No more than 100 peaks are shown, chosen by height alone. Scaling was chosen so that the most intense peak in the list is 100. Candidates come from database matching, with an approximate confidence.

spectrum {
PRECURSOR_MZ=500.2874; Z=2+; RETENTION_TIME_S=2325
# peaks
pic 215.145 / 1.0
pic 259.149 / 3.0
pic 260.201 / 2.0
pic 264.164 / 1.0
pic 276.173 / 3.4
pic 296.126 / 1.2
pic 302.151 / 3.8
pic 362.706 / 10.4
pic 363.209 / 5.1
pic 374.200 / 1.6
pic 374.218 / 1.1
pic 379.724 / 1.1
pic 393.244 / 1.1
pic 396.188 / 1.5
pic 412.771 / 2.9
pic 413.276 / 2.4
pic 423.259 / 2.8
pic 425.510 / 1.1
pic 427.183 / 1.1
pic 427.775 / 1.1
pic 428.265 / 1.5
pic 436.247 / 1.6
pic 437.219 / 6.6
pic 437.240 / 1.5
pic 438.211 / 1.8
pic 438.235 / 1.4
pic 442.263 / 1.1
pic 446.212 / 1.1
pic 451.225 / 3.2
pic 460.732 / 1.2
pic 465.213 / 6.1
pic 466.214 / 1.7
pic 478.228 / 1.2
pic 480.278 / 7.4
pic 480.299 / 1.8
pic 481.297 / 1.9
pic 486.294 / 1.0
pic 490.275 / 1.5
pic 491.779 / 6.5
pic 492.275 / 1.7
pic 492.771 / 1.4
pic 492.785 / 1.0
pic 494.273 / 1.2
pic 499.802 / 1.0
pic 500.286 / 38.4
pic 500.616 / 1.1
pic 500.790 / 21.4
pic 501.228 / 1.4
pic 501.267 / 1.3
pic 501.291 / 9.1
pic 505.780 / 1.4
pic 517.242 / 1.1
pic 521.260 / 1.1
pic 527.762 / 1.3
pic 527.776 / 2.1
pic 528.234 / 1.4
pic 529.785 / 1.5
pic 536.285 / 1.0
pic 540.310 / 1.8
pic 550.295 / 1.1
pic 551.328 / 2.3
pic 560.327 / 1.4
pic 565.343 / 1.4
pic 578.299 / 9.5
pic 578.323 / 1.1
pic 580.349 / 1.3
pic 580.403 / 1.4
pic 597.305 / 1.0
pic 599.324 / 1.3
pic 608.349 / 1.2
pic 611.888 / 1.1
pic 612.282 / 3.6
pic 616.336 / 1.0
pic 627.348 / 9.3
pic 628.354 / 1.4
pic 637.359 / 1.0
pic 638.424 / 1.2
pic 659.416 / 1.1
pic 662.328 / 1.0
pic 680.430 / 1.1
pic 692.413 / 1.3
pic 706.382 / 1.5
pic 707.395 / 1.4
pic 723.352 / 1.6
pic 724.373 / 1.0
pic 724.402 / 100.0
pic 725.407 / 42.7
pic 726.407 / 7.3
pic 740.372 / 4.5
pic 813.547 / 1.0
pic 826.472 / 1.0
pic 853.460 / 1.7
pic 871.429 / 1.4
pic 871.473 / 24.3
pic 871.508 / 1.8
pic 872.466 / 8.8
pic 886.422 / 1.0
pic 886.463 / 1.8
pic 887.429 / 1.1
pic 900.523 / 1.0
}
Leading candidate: KFPFGYIK, probability 0.99
Formula: C52H74N10O10 | Monoisotopic mass: 998.5589 Da | Precursor mass error: +1.3 ppm | Bonds covered: 7 of 7 | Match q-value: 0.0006 | Organism: Bos taurus | Observed mass: 998.560 Da | Order not shown by the fragments: none
Fragment annotation:
259.149: b2-NH3
260.201: y2
276.173: b2
302.151: int(PFG)
362.706: y6^2
363.209: y6^2+i
423.259: y3
436.247: y7^2
465.213: int(PFGY)
466.214: int(PFGY)+i
480.278: y4
491.779: precursor-NH3^2
492.275: precursor-NH3^2+i
500.286: precursor^2
500.790: precursor^2+i
501.291: precursor^2+2i
578.299: int(PFGYI)
627.348: y5
628.354: y5+i
723.352: b6-NH3
724.402: y6
725.407: y6+i
726.407: y6+2i
740.372: b6
853.460: b7
871.473: y7

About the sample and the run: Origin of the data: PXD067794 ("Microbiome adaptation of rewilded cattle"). Organism: Bos taurus. The sample: material: feces; setting: rewilded free-ranging herd, forest and coastal foraging; extract: microbial cell protein, in-gel tryptic digest. Proteins were proteolysed with trypsin. Mass spectrometer used: timsTOF Pro.